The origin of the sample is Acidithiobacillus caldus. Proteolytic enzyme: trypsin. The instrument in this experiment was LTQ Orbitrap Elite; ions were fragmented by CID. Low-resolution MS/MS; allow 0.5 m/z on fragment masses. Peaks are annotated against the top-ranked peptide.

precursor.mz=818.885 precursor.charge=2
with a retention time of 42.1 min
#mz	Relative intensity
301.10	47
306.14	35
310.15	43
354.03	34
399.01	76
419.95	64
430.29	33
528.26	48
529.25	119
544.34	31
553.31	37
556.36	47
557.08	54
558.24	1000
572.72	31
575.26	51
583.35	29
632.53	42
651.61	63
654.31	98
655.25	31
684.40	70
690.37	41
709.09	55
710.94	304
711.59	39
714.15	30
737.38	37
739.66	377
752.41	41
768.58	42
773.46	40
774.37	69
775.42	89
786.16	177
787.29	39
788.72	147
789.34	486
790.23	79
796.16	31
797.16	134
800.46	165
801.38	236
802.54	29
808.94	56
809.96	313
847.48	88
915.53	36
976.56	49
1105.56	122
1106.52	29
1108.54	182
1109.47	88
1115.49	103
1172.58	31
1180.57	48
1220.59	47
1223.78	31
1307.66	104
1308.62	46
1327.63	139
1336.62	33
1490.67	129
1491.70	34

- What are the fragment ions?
  310.15 is y2, 528.26 is y4, 553.31 is y8(2+), 654.31 is y10(2+), 684.40 is y5, 710.94 is y11(2+), 775.42 is y12(2+), 809.96 is prec-H2O(2+), 847.48 is y6, 976.56 is y7, 1105.56 is y8, 1106.52 is y8 isotope, 1180.57 is b10, 1220.59 is y9, 1307.66 is y10, 1308.62 is y10 isotope, 1327.63 is b11, 1490.67 is b12, 1491.70 is b12 isotope

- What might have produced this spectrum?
  SEISDEEYRAFYK
Probability: 99%

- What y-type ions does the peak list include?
  y2, y4, y5, y6, y7, y8, y9, y10, y11 and y12.

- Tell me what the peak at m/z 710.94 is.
  At m/z 710.94 the ion is y11(2+), which denotes the last 11 residues (ISDEEYRAFYK), charge 2+.

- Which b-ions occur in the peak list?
  b10, b11 and b12.

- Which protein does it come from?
  Chaperone protein HtpG (htpG, A0A1E7YLV1), residues 239 to 251.